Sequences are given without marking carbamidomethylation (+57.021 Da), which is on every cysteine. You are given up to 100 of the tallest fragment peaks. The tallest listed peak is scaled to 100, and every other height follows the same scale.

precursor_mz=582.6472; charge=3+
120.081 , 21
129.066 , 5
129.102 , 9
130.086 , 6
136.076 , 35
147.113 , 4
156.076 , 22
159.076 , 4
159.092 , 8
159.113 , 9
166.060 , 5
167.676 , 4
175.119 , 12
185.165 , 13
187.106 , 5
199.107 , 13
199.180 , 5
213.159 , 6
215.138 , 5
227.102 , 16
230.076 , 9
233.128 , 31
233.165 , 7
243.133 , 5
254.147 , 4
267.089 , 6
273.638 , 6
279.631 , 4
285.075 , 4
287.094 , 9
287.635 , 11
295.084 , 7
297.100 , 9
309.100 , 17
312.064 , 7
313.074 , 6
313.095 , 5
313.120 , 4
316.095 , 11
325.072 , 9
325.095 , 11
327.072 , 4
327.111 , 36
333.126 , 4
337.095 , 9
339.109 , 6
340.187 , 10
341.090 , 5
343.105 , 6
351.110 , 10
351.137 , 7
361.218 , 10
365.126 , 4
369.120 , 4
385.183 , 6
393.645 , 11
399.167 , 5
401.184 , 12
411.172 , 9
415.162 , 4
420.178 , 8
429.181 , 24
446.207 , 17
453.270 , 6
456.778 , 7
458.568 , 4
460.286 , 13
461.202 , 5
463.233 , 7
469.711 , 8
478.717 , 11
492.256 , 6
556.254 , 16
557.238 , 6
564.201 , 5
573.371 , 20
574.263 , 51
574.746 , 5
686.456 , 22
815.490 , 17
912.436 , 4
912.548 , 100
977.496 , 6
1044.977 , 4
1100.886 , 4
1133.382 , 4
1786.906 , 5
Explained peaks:
136.076 → Y immonium
175.119 → y1
316.095 → b3-NH3
340.187 → internal PEI
361.218 → y3
429.181 → b4-NH3
446.207 → b4
453.270 → internal PEIL
456.778 → y8++
460.286 → y4
556.254 → b5-H2O
557.238 → b5-NH3
573.371 → y5
574.263 → b5
686.456 → y6
815.490 → y7
912.548 → y8
Leading candidate: QM(ox)GLQPYPEILVVSR
Certainty: 0.99
Modified residues: oxidation on M2
Elemental formula: C78H128N20O23S
Calculated mass: 1744.9182 Da
Mass error: +0.9 ppm
Share of listed intensity explained: 40%
Cleavages seen: 9 of 14
Protein match: Receptor-interacting serine/threonine-protein kinase 2 (RIPK2, O43353)
Organism: Homo sapiens
Neutral mass: 1744.920 Da
Residues whose order the peaks leave open: Q1-L4, P6-Y7, V13-S14

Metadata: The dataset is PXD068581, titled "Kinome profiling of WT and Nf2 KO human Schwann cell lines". In terms of species, the sample is from Homo sapiens. Kinome profiling of an immortalized human Schwann cell line (02.3 2lambda) comparing a control line with three NF2 knockout clones generated by CRISPR-Cas9, to find kinases altered by NF2 loss in schwannoma models. Kinases were enriched by multiplexed inhibitor beads and measured by LC-MS/MS. Conditions of this sample: strain: hTERT ipn02.3 2lambda Schwann cell line; material: cultured Schwann cells; genotype: NF2 knockout; clone: NF2 knockout clone 3; medium: DMEM with 10% fetal bovine serum; extract: multiplexed kinase inhibitor bead (MIB) enrichment. Peptides were generated by digestion with trypsin. MS/MS on Q Exactive HF, fragmentation by HCD.